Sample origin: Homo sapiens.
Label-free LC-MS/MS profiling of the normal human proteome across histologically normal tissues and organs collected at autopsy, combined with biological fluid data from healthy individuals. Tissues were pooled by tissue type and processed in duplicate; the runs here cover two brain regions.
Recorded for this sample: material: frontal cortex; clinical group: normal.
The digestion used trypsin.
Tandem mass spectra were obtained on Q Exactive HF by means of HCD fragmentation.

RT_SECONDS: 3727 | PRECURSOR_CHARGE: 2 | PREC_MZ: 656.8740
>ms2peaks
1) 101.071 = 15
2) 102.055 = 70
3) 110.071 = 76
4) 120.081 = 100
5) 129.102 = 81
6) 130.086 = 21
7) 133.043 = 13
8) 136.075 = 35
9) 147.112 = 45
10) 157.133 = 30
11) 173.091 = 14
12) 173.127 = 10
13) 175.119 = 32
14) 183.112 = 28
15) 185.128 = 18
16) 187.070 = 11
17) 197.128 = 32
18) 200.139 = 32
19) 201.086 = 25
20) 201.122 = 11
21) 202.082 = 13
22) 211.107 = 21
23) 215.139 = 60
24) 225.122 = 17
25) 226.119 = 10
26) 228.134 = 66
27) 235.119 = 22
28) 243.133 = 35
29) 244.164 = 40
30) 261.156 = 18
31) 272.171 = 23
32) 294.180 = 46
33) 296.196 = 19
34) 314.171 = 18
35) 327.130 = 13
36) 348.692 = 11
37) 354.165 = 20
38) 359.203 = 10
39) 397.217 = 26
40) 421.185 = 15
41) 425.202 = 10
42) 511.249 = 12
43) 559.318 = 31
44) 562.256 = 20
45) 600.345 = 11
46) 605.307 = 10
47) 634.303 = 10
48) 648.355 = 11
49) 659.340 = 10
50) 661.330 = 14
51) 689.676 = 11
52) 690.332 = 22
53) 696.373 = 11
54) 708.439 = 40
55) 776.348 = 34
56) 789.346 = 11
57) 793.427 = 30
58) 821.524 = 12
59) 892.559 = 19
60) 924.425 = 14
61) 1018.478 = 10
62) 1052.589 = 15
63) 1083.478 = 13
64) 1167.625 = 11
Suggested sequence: RLPLLDIAC(+57.02)NK (85%); another sequence or form (15%)
Formula: C57H101N17O16S
Calculated monoisotopic mass: 1311.7333 Da
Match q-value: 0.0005
Protein: Phytanoyl-CoA hydroxylase-interacting protein (PHYHIP, Q92561)
Organism: Homo sapiens
Observed mass: 1311.733 Da
Order not fixed by the main ion series: R1-D6
Peak labels:
129.102	y1-H2O+
147.112	y1+
708.439	b6+
130.086	y1-NH3+
892.559	b8+
261.156	y2+
1052.589	b9+
421.185	y3+
133.043	imm C(cam)
821.524	b7+
648.355	p-NH3++
605.307	y5+